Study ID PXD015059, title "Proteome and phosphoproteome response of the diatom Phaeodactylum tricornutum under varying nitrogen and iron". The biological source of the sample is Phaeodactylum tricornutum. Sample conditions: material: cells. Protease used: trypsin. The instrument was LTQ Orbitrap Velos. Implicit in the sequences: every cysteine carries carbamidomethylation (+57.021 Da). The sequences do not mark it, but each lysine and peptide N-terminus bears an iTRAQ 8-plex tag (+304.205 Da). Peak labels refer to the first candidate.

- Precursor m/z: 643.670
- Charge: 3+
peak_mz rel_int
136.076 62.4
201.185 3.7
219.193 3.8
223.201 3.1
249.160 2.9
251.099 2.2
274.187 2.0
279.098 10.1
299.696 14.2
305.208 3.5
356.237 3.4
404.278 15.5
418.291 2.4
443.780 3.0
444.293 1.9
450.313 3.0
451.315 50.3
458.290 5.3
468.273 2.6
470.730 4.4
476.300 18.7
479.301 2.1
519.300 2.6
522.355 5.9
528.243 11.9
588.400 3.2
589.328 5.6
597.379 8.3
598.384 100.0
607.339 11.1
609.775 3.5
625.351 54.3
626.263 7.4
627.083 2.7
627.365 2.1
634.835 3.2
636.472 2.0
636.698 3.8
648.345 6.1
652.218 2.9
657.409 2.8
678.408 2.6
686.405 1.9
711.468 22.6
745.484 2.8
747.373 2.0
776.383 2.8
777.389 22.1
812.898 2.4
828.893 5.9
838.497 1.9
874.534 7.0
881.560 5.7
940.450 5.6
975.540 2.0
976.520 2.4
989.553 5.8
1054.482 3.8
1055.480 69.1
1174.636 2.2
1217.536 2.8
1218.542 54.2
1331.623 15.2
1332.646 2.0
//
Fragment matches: 136.08 is imm Y | 251.10 is int. YD-CO | 279.10 is int. YD | 299.70 is y2 2+ | 356.24 is y3 2+ | 404.28 is b1 | 451.32 is y1 | 519.30 is b2 | 598.38 is y2 | 648.35 is b3 | 711.47 is y3 | 777.39 is b4 | 874.53 is y4 | 940.45 is b5 | 989.55 is y5 | 1055.48 is b6 | 1218.54 is b7 | 1331.62 is b8
Call: VDEEYDYLFK
Posterior probability: 0.99
Could also be: nothing close
Modifications: only the fixed ones
Elemental formula: C76[13C]14H133N17[15N]2O27
Cleavages seen: 9 of 9
Species: Phaeodactylum tricornutum
Observed mass: 1927.988 Da